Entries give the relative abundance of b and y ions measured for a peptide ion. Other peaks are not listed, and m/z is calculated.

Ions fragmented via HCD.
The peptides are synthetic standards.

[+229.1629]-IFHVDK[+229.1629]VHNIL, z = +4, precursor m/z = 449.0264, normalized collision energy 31
132.102 70 y1
245.186 40 y2
314.194 110 b3++
343.254 50 b1
363.729 60 b4++
400.250 120 b6+++
421.242 50 b5++
433.273 310 b7+++
478.959 709 b8+++
490.323 190 b2
516.973 999 b9+++
554.668 40 b10+++
583.858 20 y8++
599.871 70 b6++
627.382 100 b3
649.405 290 b7++
841.477 20 b5

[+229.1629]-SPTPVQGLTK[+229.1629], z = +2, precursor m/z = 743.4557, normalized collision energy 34
317.202 999 b1
376.276 400 y1
477.323 370 y2
486.308 260 y7++
515.303 519 b3
585.358 270 y9++
590.407 50 y3
647.429 430 y4
711.424 240 b5
775.488 360 y5
839.482 140 b6
896.504 60 b7
971.609 699 y7
1009.588 90 b8
1072.656 60 y8
1110.636 120 b9
1169.709 679 y9

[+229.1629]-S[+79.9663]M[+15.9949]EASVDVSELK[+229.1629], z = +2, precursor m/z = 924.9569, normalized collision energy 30
376.276 999 y1
397.169 420 b1
489.360 649 y2
544.204 30 b2
618.402 190 y3
673.247 150 b3
705.434 539 y4
744.284 140 b4
804.503 889 y5
919.530 539 y6
1018.598 240 y7
1045.411 200 b7
1105.630 320 y8
1176.667 310 y9
1305.710 140 y10
1452.745 50 y11

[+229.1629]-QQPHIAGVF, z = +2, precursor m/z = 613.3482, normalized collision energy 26
166.086 30 y1
265.155 20 y2
358.229 10 b1
360.703 589 b4++
393.213 20 y4
417.245 380 b5++
452.764 460 b6++
481.274 999 b7++
486.287 100 b2
506.297 20 y5
530.809 749 b8++
583.340 20 b3
720.399 240 b4
740.409 30 y7
833.483 100 b5
904.520 30 b6
961.542 20 b7
1060.610 10 b8

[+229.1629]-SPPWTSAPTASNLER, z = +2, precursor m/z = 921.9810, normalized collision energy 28
175.119 102 y1
317.202 384 b1
697.387 26 b4
715.357 51 y13++
763.884 999 y14++
798.435 26 b5
885.467 26 b6
887.458 128 y8
956.504 51 b7
958.495 26 y9
1045.527 51 y10
1146.575 51 y11
1429.707 51 y13
1526.760 102 y14

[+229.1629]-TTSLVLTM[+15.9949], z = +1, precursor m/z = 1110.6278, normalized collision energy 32
166.053 10 y1
267.101 30 y2
331.218 70 b1
432.266 80 b2
519.298 290 b3
632.382 749 b4
731.450 999 b5
844.534 539 b6
945.582 210 b7

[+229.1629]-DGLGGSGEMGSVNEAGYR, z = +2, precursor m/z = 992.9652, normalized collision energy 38
175.119 659 y1
338.182 90 y2
345.197 999 b1
395.204 180 y3
402.219 789 b2
466.241 829 y4
515.303 619 b3
572.324 320 b4
595.283 160 y5
629.346 260 b5
709.326 220 y6
716.378 250 b6
773.399 200 b7
808.395 120 y7
895.427 130 y8
902.442 749 b8
952.448 300 y9
1033.482 190 b9
1083.489 400 y10
1090.504 200 b10
1177.536 270 b11
1212.531 90 y11
1269.553 200 y12
1276.604 100 b12
1356.585 120 y13
1390.647 80 b13
1413.606 100 y14
1470.628 260 y15
1583.712 50 y16
1640.733 270 y17